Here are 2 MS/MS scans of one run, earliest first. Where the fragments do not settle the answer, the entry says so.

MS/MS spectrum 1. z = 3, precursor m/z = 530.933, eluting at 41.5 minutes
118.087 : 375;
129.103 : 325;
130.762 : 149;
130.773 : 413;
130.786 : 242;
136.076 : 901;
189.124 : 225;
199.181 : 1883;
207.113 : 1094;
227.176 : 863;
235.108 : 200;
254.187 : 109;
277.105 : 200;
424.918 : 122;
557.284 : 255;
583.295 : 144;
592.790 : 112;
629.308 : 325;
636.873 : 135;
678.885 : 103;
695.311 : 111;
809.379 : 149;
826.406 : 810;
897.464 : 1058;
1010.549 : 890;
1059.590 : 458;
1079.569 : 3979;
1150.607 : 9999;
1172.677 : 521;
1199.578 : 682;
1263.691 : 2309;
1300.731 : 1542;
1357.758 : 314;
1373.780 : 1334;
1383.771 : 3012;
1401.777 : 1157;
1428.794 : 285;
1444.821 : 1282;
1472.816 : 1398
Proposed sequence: unassigned

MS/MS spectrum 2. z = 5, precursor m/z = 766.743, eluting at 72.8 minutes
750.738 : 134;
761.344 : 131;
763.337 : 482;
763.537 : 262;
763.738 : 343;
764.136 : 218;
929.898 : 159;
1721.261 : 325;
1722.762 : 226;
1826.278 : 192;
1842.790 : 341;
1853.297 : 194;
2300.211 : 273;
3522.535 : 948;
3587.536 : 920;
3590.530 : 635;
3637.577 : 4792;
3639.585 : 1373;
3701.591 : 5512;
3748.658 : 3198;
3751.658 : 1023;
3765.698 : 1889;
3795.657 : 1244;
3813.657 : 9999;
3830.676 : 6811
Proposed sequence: not identified

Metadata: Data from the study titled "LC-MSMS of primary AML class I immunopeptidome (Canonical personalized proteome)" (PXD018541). Taxon: Homo sapiens. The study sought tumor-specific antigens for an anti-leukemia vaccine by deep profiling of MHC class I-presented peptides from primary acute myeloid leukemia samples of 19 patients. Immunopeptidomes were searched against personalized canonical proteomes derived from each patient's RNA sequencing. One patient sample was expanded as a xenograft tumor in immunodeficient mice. The sample: material: leukemic blasts; clinical group: acute myeloid leukemia; extract: MHC class I peptides. Prep note: protease digestion skipped. Acquisition instrument: Q Exactive HF.